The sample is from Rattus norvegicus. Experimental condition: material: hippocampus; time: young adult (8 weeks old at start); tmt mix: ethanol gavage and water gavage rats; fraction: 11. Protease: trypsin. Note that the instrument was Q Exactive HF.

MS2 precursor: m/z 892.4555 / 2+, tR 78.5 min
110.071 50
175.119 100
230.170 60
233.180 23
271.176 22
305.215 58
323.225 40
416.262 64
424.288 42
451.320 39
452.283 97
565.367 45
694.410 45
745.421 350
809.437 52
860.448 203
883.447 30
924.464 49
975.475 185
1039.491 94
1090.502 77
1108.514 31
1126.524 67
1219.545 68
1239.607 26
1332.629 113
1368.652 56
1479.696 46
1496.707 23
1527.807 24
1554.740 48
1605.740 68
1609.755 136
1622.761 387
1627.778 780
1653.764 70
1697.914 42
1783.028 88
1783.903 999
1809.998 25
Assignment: [TMTpro]-FLEDDDSLEQIR
Estimated confidence: 99%
Lower-ranked matches: nothing close
Theoretical neutral mass: 1782.8960 Da | Precursor mass error: +0.2 ppm | Cleavages seen: 11 of 11 | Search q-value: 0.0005 | From protein: Tryptophan--tRNA ligase, cytoplasmic (Wars1, Q6P7B0) | Organism: Rattus norvegicus | Order taken from the database: none
Interpreted peaks: 1783.90 prec, 745.42 y6, 860.45 y7, 975.48 y8, 1332.63 y11, 175.12 y1, 452.28 b1, 1039.49 b6, 1090.50 y9, 1219.55 y10, 1126.52 b7, 416.26 y3, 305.22 tag ion, 1368.65 b9, 809.44 b4, 924.46 b5, 565.37 b2, 694.41 b3, 424.29 a1, 1108.51 b7-H2O, 883.45 prec-H2O²⁺, 1239.61 b8, 1496.71 b10, 271.18 y2-NH3